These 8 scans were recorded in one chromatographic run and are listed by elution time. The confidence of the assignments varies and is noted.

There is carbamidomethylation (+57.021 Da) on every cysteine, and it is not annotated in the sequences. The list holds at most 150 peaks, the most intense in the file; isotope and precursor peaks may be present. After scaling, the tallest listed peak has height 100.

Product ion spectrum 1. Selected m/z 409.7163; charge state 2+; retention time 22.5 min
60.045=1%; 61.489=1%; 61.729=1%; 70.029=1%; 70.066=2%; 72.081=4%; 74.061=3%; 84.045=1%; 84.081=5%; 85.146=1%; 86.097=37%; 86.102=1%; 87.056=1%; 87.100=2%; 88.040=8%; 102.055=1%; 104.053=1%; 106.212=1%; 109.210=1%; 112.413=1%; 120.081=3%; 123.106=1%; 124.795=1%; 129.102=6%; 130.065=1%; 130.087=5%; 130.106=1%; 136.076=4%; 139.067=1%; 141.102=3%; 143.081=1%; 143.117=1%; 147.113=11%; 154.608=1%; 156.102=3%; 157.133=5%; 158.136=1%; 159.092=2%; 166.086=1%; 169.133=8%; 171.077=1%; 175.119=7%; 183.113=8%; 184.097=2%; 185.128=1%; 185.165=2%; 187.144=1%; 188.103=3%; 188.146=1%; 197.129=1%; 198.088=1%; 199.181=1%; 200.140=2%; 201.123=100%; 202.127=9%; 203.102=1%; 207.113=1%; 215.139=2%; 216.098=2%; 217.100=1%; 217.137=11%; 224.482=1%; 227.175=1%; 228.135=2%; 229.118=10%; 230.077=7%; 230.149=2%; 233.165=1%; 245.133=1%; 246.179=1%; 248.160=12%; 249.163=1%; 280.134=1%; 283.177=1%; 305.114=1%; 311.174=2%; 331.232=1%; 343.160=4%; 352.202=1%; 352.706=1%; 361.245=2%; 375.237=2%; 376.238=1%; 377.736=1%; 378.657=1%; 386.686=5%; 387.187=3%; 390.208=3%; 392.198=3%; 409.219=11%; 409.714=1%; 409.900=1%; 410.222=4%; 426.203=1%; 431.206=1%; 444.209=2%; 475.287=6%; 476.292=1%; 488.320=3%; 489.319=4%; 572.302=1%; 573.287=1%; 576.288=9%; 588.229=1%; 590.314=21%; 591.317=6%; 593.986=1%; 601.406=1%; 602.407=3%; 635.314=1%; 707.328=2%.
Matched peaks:
Imm-T	74.061
Imm-K-NH3	84.081
Imm-L/I	86.097
Imm-N	87.056
Imm-L/I isotope	87.100
a1	88.040
y1-H2O	129.102
y1-NH3	130.087
y1-H2O isotope	130.106
y1	147.113
int LT-CO	187.144
int LT-H2O	197.129
int NL-CO	200.140
a2	201.123
a2 isotope	202.127
int LT	215.139
int NL	228.135
b2	229.118
int DN	230.077
y2-H2O	230.149
y2	248.160
y2 isotope	249.163
int LDN	343.160
y6++	352.202
y6++ isotope	352.706
y3	361.245
precursor++	409.714
int DNLT	444.209
y4	475.287
y4 isotope	476.292
y5-H2O	572.302
y5-NH3	573.287
y5	590.314
y5 isotope	591.317
Best match: DLDNLTK, probable, 95%
Elemental formula: C34H59N9O14 | Calculated monoisotopic mass: 817.4181 Da | Precursor mass error: -0.1 ppm | Protein: Trifunctional enzyme subunit alpha, mitochondrial (PSYICH_LOCUS4018, A0A9P0CMP8) | Location: 565-571 | Order taken from the database: none

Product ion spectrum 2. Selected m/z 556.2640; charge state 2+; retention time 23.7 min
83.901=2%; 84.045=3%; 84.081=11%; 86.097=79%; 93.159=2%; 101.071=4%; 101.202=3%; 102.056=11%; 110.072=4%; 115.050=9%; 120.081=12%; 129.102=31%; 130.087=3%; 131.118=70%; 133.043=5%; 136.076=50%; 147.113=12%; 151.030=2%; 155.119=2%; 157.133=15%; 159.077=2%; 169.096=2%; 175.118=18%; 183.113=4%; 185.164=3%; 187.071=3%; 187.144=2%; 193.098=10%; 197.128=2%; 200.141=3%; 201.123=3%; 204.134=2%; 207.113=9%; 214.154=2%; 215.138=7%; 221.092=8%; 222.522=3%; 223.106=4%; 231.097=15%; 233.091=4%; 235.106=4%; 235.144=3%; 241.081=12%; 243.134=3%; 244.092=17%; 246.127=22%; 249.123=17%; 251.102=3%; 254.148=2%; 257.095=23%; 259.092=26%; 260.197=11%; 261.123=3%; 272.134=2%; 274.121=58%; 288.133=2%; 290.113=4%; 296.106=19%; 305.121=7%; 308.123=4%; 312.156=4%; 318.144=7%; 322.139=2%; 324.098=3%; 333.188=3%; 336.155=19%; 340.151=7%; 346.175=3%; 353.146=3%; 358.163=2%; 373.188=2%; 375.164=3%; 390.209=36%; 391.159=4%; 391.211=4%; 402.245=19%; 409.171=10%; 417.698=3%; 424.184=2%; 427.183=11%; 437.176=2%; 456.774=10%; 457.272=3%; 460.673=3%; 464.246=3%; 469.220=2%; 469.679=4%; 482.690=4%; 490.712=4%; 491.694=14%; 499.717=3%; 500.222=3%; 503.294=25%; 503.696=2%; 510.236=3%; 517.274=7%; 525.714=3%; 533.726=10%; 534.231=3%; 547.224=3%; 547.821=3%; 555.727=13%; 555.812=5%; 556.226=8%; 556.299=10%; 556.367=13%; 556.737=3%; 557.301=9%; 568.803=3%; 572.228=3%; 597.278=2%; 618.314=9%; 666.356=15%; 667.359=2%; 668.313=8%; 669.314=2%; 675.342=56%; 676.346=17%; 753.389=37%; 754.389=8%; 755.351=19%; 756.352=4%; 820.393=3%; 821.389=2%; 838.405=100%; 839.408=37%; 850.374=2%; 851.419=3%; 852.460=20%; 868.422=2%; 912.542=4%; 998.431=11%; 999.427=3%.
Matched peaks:
Imm-L/I	86.097
Imm-C(cam)	133.043
Imm-Y	136.076
y1	175.118
a2	246.127
y2-NH3	272.134
b2	274.121
int YGT	322.139
y3	402.245
y8-H2O++	490.712
y8++	499.717
y8++ isotope	500.222
y4	517.274
y5	618.314
y6	675.342
y6 isotope	676.346
y7-H2O	820.393
y7	838.405
y7 isotope	839.408
y8	998.431
y8 isotope	999.427
Best match: LCYGTDLNR, confident, 98%
Elemental formula: C46H74N14O16S | Calculated monoisotopic mass: 1110.5128 Da | Precursor mass error: +0.6 ppm | Protein: Peptidase M14 domain-containing protein (PSYICH_LOCUS1914, A0A9P0CJT9) | Location: 272-280 | Order taken from the database: L7-N8

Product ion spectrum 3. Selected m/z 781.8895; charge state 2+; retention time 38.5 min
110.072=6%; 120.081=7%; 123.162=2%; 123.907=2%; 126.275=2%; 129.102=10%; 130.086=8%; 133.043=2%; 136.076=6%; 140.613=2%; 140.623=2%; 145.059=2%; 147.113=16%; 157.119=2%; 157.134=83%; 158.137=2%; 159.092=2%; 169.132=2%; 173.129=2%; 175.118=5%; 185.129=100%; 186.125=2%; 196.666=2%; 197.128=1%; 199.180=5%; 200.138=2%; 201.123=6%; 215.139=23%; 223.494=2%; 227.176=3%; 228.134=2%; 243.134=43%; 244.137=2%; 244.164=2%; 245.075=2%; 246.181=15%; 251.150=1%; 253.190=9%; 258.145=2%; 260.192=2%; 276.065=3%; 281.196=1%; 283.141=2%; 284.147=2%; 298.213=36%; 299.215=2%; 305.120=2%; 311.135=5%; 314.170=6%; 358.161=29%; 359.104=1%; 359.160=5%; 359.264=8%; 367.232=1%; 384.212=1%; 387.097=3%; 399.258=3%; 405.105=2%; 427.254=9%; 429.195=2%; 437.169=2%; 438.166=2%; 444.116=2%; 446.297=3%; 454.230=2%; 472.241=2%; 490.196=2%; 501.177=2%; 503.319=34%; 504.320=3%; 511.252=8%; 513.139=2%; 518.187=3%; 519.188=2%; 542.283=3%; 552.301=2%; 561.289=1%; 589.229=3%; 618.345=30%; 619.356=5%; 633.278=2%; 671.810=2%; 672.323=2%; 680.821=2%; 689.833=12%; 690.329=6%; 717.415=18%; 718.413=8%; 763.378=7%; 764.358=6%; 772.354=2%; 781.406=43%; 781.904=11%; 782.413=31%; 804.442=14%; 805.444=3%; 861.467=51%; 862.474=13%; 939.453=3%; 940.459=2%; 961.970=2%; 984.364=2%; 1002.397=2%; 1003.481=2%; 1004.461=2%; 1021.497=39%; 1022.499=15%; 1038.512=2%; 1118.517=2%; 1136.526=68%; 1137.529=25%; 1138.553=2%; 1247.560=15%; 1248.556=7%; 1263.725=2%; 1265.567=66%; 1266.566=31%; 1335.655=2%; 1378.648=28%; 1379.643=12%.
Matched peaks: none
Best match: none found

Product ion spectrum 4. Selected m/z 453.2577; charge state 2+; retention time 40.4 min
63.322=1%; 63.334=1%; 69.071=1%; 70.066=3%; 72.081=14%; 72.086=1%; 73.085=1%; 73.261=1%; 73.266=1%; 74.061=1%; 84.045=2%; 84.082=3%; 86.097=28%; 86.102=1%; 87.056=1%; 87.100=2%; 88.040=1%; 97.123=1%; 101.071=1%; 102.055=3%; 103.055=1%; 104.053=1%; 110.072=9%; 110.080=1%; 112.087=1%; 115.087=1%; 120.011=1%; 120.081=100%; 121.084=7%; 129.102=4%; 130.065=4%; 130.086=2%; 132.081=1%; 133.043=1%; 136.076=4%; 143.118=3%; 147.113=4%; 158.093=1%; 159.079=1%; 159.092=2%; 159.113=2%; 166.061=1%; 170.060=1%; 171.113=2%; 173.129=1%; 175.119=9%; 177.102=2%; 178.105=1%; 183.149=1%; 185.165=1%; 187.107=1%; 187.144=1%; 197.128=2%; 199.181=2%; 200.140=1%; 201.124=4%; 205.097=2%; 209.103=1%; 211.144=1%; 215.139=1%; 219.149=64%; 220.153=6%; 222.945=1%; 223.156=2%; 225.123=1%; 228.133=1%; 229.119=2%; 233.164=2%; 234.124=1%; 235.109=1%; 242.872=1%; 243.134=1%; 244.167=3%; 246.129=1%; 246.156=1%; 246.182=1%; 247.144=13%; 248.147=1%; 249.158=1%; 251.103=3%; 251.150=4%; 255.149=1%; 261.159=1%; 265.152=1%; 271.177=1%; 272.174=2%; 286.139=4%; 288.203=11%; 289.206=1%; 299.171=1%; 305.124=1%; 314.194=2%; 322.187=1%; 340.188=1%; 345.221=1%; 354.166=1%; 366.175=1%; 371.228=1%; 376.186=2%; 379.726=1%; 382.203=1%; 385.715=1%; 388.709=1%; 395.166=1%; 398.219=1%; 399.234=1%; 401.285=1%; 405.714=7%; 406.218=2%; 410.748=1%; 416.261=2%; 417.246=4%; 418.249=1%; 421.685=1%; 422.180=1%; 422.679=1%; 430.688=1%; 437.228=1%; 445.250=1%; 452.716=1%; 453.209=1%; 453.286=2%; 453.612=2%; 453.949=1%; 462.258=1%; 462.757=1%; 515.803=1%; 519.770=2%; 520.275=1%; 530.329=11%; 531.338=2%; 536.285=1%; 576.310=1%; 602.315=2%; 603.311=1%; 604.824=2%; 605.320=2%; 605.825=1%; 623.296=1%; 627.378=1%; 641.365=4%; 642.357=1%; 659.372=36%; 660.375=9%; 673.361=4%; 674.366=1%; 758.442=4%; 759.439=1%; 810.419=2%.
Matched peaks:
Imm-V	72.081
Imm-V isotope	73.085
Imm-E-H2O	84.045
Imm-L/I	86.097
Imm-L/I isotope	87.100
Imm-E	102.055
Imm-R-NH3	112.087
Imm-F	120.081
Imm-F isotope	121.084
y1-NH3	158.093
y1	175.119
int VE-CO	201.124
int EL-CO	215.139
a2	219.149
a2 isotope	220.153
int EL-H2O	225.123
int VE	229.119
int EL	243.134
b2	247.144
b2 isotope	248.147
y2-NH3	271.177
y2	288.203
y2 isotope	289.206
b3	376.186
y6++	379.726
y3-H2O	399.234
y3	417.246
y3 isotope	418.249
y4	530.329
y5-H2O	641.365
y5	659.372
y5 isotope	660.375
y6	758.442
y6 isotope	759.439
Best match: FVELELR, probable, 95%
Elemental formula: C42H68N10O12 | Calculated monoisotopic mass: 904.5018 Da | Precursor mass error: -1.1 ppm | Protein: Small ribosomal subunit protein uS10m (PSYICH_LOCUS3381, A0A9P0G6R6) | Location: 43-49 | Order taken from the database: none

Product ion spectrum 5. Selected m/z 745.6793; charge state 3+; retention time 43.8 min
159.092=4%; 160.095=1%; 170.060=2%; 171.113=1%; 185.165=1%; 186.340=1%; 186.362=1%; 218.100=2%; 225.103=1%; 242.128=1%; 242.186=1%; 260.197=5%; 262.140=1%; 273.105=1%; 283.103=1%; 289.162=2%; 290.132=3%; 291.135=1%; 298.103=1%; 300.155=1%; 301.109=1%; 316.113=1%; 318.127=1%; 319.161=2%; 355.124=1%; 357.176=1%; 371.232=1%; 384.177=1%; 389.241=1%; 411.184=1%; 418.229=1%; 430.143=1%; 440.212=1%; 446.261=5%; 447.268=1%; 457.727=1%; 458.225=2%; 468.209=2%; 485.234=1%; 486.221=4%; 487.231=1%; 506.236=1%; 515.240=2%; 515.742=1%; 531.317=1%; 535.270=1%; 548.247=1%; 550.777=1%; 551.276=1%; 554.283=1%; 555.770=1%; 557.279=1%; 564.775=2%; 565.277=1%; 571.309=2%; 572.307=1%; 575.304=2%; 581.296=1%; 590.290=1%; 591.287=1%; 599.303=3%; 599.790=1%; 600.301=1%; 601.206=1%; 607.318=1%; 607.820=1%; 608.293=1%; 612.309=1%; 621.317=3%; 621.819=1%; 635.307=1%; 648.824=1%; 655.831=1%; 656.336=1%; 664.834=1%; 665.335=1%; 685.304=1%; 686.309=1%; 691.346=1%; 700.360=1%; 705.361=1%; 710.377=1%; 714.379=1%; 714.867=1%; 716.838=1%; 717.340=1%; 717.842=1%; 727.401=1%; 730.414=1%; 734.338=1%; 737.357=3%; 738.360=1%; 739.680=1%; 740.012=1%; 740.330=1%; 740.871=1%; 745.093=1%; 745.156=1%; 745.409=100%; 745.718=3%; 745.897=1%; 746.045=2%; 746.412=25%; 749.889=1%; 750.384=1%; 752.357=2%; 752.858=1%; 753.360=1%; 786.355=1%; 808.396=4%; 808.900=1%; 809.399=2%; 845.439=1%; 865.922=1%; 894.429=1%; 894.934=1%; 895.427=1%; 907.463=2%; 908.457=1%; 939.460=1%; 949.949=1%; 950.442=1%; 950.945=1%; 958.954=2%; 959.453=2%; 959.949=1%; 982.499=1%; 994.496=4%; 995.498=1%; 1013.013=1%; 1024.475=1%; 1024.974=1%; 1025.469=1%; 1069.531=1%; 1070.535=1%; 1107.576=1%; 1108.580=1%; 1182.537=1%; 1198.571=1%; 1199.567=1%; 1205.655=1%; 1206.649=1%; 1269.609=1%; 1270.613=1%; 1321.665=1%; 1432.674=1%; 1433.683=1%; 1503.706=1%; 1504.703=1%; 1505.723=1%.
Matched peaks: none
Best match: unidentified

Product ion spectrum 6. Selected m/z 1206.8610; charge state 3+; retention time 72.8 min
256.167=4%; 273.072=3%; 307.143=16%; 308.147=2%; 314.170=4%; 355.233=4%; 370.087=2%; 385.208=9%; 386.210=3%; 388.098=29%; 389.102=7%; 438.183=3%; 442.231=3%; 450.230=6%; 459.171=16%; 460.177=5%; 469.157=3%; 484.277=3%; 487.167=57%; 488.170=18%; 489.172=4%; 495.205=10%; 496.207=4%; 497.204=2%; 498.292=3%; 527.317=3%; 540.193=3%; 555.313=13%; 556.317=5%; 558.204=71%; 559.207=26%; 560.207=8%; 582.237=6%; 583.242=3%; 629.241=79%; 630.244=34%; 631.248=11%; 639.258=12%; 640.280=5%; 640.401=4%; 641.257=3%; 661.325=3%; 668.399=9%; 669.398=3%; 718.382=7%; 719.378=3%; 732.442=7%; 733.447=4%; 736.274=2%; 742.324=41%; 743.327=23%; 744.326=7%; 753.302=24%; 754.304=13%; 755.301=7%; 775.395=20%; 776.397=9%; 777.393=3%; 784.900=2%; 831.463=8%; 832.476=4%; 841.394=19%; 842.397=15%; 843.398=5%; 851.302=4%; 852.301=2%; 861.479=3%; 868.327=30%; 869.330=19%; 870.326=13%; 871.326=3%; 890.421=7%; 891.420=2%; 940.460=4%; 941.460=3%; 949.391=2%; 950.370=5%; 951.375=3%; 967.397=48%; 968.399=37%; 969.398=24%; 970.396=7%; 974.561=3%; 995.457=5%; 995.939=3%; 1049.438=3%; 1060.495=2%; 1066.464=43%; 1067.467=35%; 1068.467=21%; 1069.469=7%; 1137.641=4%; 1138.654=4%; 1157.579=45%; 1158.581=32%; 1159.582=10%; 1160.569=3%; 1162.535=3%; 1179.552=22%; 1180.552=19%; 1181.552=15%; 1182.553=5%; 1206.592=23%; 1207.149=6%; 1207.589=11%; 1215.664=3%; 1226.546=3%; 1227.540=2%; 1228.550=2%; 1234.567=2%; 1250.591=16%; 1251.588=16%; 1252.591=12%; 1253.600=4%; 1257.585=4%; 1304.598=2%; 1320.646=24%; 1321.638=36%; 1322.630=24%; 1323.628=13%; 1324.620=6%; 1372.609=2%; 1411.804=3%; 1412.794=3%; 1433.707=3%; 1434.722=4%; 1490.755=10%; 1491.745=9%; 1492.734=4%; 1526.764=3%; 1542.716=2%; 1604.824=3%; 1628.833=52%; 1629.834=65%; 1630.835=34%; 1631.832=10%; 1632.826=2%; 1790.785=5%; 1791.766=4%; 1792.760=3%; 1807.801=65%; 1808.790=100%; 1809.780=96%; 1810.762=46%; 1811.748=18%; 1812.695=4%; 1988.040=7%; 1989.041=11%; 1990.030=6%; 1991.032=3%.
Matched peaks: none
Best match: no reliable match

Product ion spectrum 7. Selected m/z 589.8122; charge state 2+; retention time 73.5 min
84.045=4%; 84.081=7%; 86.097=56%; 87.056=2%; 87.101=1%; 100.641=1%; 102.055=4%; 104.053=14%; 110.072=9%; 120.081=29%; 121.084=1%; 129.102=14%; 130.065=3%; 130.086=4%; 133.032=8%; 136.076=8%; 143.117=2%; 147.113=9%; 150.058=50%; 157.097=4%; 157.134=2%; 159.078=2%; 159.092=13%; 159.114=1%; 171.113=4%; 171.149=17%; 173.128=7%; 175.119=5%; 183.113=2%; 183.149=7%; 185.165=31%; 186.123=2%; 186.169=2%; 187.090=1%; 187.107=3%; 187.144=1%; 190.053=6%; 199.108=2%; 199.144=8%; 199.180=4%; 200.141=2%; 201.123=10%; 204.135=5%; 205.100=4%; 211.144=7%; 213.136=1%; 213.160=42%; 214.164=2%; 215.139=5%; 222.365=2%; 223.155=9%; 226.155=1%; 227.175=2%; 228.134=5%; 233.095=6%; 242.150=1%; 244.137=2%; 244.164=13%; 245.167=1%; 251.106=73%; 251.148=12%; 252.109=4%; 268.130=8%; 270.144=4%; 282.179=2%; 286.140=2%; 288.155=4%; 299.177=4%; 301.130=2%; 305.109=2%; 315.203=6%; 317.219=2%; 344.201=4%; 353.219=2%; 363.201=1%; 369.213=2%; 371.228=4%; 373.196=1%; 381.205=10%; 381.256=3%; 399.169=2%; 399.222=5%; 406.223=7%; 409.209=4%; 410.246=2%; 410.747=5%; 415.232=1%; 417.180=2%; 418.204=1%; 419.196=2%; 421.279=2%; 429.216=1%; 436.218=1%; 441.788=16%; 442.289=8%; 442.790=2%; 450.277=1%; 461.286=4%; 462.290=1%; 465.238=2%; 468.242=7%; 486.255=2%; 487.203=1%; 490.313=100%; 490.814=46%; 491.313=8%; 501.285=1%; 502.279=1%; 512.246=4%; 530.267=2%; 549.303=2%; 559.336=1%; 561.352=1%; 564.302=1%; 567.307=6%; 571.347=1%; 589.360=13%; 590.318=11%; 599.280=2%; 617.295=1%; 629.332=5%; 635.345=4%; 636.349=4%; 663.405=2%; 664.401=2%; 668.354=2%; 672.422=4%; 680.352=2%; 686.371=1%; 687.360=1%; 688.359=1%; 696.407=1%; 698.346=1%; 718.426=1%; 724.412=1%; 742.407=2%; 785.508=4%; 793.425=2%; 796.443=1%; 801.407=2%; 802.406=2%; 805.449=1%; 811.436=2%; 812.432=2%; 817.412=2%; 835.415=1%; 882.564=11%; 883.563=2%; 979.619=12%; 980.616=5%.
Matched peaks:
Imm-L/I	86.097
Imm-L/I isotope	87.101
Imm-M	104.053
y1	150.058
a2	185.165
a2 isotope	186.169
b2	213.160
b2 isotope	214.164
y2-H2O	233.095
y2	251.106
y2 isotope	252.109
int PTS-H2O	268.130
int SIS-H2O	270.144
int PTS	286.140
int SIS	288.155
b3	344.201
int PTSI	399.222
int MPTS	417.180
y4-H2O	419.196
int VMPT	429.216
int PTSIS	486.255
b6	629.332
b7-H2O	724.412
b8-H2O	811.436
b8-H2O isotope	812.432
y8-H2O	817.412
y8	835.415
Best match: IVMPTSISVTM, probable, 85% or another sequence or form, unlikely, 15%
Elemental formula: C51H91N11O16S2 | Calculated monoisotopic mass: 1177.6087 Da | Precursor mass error: +1.0 ppm | Protein: Serpin domain-containing protein (PSYICH_LOCUS9422, A0A9P0D215) | Location: 439-449 | Order taken from the database: I1-V2, P4-S6, I7-V9
Probable second peptide in the scan: HIPIVGTFVNWWAPK/3 at m/z 588.99, with y1 147.113, y2 244.164, b2 251.148, y3 315.203, b4 461.286, y4 501.285, y5 687.360, b7 718.426, y6 801.407

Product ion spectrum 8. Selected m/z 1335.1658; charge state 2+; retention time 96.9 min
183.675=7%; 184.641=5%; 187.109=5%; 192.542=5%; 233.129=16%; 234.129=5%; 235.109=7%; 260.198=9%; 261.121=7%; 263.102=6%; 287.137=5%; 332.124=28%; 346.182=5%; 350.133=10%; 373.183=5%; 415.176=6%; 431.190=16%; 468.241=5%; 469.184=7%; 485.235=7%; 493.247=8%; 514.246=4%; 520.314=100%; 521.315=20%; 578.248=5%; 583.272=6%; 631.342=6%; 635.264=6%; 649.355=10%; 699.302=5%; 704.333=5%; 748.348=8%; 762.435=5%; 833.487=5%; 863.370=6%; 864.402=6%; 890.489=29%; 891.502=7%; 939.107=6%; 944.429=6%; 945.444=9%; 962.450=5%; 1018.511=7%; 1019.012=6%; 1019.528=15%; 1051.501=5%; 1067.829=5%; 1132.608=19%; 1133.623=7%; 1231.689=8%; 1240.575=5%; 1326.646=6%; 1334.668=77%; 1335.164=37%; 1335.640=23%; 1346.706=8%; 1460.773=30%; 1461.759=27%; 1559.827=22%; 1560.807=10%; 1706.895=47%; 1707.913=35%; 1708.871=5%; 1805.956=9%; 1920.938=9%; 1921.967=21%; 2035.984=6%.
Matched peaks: none
Best match: no confident match

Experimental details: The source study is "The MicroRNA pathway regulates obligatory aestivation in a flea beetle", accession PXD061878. The biological material was derived from Psylliodes chrysocephalus. The study asks whether the microRNA pathway regulates obligatory summer dormancy (aestivation) in the cabbage stem flea beetle. Female adults fed dsRNA against Dicer-1 and Drosha, or control dsRNA against GFP, were sampled before aestivation (5 days) and during aestivation (15 days), with controls also at 30 days. Whole-body proteomes were compared by label-free quantification. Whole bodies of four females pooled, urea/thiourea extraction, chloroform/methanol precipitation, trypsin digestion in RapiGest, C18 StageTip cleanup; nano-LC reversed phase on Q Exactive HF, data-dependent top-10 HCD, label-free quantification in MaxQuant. Proteins were digested with trypsin. The fragments were produced by HCD.